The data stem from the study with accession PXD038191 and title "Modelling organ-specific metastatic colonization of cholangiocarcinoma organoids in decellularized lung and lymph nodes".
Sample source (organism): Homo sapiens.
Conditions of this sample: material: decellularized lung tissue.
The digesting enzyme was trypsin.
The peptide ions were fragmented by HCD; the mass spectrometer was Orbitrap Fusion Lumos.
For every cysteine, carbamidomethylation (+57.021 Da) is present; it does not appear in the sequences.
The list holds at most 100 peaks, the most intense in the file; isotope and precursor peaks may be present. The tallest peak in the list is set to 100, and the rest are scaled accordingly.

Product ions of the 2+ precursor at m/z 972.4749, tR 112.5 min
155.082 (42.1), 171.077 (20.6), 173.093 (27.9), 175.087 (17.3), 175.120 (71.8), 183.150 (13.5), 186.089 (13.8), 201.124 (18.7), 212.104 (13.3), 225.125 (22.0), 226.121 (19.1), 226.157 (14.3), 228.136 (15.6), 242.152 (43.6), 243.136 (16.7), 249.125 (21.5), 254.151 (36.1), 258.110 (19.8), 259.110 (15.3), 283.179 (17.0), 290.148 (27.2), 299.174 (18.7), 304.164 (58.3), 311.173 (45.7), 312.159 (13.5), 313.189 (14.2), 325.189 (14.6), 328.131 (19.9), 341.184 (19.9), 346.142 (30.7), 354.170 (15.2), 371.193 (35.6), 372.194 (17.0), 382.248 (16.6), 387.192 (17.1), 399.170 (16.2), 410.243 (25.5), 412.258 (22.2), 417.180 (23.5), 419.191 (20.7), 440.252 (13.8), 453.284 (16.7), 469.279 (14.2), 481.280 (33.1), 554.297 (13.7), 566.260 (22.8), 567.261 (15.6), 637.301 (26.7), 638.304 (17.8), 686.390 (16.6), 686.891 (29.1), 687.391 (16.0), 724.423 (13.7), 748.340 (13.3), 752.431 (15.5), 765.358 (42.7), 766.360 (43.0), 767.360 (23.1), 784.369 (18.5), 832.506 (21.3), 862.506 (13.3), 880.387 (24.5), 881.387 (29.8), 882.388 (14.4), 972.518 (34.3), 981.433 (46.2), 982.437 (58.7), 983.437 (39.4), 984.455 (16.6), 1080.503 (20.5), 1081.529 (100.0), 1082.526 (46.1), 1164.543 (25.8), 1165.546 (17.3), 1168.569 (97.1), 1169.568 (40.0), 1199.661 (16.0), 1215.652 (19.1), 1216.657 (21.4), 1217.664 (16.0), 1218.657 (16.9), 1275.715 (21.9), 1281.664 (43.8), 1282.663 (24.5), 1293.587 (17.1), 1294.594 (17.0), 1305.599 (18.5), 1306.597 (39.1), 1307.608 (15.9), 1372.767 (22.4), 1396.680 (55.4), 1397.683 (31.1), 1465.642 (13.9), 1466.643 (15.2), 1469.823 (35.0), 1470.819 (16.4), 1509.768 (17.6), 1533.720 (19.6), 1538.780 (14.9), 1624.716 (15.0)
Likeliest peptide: EFSALDISPTVFAFDER, 0.99
Elemental formula: C89H130N20O29
Theoretical neutral mass: 1942.9313 Da
Mass error: +2.1 ppm
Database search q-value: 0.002
Protein: Collagen alpha-5(VI) chain (COL6A5, A8TX70)
Protein positions: 1888-1904
Termini: one end was not made by the enzyme
Order not shown by the fragments: E1-A4, P9-V11
Peaks accounted for:
y1: 175.120
y2: 304.164
y3: 419.191
y4: 566.260
y5: 637.301
y6: 784.369
y9: 1081.529
y10: 1168.569
y11: 1281.664
y12: 1396.680
y13: 1509.768
y6-H2O: 766.360
b2-H2O: 259.110
b3-H2O: 346.142
b4-H2O: 417.180
a2: 249.125
internal-SALD: 387.192
y4 13C: 567.261
y5 13C: 638.304
y6-H2O 13C: 767.360
y9 13C: 1082.526
y10 13C: 1169.568
y11 13C: 1282.663
y12 13C: 1397.683